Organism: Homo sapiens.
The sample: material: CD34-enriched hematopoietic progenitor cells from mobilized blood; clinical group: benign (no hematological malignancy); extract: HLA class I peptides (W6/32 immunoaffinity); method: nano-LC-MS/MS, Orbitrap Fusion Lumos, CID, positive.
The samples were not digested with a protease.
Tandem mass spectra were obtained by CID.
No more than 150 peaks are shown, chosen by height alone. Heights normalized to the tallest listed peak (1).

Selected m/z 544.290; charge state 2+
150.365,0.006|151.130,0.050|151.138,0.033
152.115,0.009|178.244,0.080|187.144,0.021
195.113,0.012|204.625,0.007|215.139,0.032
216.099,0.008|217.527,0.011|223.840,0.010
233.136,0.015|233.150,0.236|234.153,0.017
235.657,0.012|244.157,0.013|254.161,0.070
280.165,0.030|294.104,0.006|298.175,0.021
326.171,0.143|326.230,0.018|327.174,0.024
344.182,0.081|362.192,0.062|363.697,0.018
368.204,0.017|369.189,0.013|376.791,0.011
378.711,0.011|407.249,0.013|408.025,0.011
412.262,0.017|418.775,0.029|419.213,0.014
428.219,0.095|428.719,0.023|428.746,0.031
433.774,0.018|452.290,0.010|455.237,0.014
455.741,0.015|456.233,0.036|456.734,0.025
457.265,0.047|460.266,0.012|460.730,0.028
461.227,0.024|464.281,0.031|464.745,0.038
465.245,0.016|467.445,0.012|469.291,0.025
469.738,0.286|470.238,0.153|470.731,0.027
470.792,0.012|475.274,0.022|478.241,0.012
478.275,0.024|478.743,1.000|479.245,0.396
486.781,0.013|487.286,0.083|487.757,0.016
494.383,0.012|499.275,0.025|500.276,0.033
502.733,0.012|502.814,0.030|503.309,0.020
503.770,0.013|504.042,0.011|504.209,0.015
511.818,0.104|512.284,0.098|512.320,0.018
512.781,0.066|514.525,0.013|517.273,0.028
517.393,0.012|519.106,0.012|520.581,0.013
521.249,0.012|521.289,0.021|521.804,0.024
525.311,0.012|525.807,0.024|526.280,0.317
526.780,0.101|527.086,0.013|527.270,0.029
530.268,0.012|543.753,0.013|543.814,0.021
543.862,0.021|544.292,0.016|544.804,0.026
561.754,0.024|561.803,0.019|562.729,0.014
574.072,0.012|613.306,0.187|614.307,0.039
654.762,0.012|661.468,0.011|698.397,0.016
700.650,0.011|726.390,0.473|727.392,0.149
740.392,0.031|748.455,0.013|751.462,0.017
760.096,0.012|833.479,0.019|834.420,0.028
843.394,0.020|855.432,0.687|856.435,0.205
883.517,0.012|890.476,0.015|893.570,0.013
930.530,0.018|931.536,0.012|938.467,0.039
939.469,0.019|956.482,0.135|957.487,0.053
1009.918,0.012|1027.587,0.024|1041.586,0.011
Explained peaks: 233.150 = y2, 362.192 = y3, 475.274 = y4, 834.420 = y8, 254.161 = b2, 368.204 = b3, 455.237 = b4, 613.306 = b6, 726.390 = b7, 363.697 = b7(2+), 855.432 = b8, 428.219 = b8(2+), 956.482 = b9, 478.743 = b9(2+), 215.139 = y2-H2O, 344.182 = y3-H2O, 457.265 = y4-H2O, 419.213 = b8-H2O(2+), 938.467 = b9-H2O, 469.738 = b9-H2O(2+), 698.397 = a7, 544.292 = precursor(2+), 234.153 = y2 M+1, 428.719 = b8(2+) M+1, 470.238 = b9-H2O(2+) M+1, 479.245 = b9(2+) M+1, 614.307 = b6 M+1, 727.392 = b7 M+1, 856.435 = b8 M+1, 939.469 = b9-H2O M+1, 957.487 = b9 M+1
Proposed sequence: RPNSSALETL (confidence 0.99)
Elemental formula: C45H78N14O17
Theoretical neutral mass: 1086.5669 Da
Bonds covered: 7 of 9
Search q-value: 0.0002
Observed mass: 1086.565 Da